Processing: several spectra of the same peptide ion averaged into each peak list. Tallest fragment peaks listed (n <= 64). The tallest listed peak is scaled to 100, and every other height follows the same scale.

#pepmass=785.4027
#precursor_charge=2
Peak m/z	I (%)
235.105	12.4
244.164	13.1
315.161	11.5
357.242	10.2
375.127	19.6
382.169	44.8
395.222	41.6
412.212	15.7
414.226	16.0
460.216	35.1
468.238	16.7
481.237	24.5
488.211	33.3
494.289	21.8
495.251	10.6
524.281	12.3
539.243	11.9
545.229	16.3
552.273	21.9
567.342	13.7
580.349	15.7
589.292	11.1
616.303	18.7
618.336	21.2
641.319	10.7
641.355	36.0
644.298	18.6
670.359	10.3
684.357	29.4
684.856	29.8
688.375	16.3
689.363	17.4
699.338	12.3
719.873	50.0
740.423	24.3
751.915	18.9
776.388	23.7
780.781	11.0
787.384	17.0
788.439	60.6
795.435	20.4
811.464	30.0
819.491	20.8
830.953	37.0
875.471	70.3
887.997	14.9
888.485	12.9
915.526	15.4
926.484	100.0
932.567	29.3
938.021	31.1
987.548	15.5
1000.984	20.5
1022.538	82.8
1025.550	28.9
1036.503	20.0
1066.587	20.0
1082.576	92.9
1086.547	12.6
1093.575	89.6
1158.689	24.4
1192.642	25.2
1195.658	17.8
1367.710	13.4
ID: MAN(deam)GLGVDAVFVFTK [near certain]
Formula: C72H112N16O21S | Intensity explained: 42% | Cleavages seen: 11 of 14 | Residues whose order the peaks leave open: N3-G4, F13-K15
Annotated peaks:
y3+: 395.222
y4+: 494.289
y5+: 641.355
y6+: 740.423
y7+: 811.464
y8+: 926.484
y9+: 1025.550
y10+: 1082.576
y11+: 1195.658
y13+: 1367.710
y13++: 684.357
y14++: 719.873
b4+: 375.127
b5+: 488.211
b6+: 545.229
b7+: 644.298
y12-NH3++: 618.336
a5+: 460.216
a7+: 616.303
p-H2O++: 776.388
int. FVFT: 495.251
y13++ isotope: 684.856

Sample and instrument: The origin of the sample is Zea mays. The experiment used CID for fragmentation.